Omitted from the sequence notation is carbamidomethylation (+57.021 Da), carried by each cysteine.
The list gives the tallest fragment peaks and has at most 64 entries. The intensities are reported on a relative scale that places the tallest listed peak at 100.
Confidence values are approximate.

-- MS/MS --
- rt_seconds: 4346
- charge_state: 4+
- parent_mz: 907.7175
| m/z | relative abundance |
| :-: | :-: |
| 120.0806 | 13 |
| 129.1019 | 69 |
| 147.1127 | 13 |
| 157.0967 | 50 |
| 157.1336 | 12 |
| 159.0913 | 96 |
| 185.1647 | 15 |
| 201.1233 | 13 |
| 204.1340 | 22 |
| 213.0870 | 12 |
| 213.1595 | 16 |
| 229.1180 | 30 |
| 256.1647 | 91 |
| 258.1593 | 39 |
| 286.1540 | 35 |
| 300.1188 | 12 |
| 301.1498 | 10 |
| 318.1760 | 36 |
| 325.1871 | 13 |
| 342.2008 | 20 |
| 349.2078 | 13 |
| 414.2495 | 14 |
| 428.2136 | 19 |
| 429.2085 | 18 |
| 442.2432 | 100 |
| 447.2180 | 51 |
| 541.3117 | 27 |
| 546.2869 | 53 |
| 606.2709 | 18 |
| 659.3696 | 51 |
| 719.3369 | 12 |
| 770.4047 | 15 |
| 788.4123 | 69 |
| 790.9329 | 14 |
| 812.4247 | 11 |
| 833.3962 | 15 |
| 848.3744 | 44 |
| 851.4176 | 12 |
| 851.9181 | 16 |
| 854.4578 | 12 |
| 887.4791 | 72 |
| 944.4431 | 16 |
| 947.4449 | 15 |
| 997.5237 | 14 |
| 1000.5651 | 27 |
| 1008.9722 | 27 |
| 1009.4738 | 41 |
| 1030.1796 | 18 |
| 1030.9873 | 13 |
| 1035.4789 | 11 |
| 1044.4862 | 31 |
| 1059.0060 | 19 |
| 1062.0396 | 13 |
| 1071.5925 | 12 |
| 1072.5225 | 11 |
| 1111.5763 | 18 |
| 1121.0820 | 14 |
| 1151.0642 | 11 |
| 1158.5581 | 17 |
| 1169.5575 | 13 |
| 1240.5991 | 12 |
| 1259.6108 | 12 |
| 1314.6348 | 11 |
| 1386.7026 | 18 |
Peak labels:
- y1+ +K, 147.1127
- y2+ +G, 204.1340
- y3+ +N, 318.1760
- y4+ +E, 447.2180
- y5+ +V, 546.2869
- y6+ +L, 659.3696
- y7+ +E, 788.4123
- y8+ +V, 887.4791
- y9+ +I, 1000.5651
- y10+ +A, 1071.5925
- y13+ +GEE, 1386.7026
- b1+ +[Carbamyl]-L, 157.0967
- b2+ +V, 256.1647
- b3+ +W, 442.2432
- b4+ +V, 541.3117
- b24++, 1314.6348
- y3-NH3+, 301.1498
- y4-H2O+, 429.2085
- y7-H2O+, 770.4047
- y21-H2O++, 1111.5763
- a1+, 129.1019
- a3+, 414.2495
- IV-CO internal, 185.1647
- SL internal, 201.1233
- IV internal, 213.1595
- EV internal, 229.1180
- VW-CO internal, 258.1593
- VW internal, 286.1540
- PSD internal, 300.1188
- IVE internal, 342.2008
- PSDK internal, 428.2136
- imm(F), 120.0806
- imm(W), 159.0913
Top hit: [Carbamyl]-LVWVPSDKSGFEPASLKEEVGEEAIVELVENGK (prob. 90%)
Monoisotopic mass: 3626.8356 Da; Share of listed intensity explained: 69%; Cleavages seen: 15 of 32; Protein: Myosin-9 (MYH9, P35579); Observed mass: 3626.841 Da; Residues the ladder does not order: P5-V20, G21-E23

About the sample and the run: The sample material stems from Homo sapiens. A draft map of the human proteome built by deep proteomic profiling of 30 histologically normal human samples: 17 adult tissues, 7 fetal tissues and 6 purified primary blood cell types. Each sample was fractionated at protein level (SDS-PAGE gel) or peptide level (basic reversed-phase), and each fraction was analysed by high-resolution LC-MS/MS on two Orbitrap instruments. The sample: clinical group: histologically normal; time: fetal; material: testis; extract: basic reversed-phase peptide fractionation; method: basic reversed-phase fractionation, LTQ Orbitrap Elite; fraction: 09. The digestion used trypsin. Spectra were acquired by HCD fragmentation.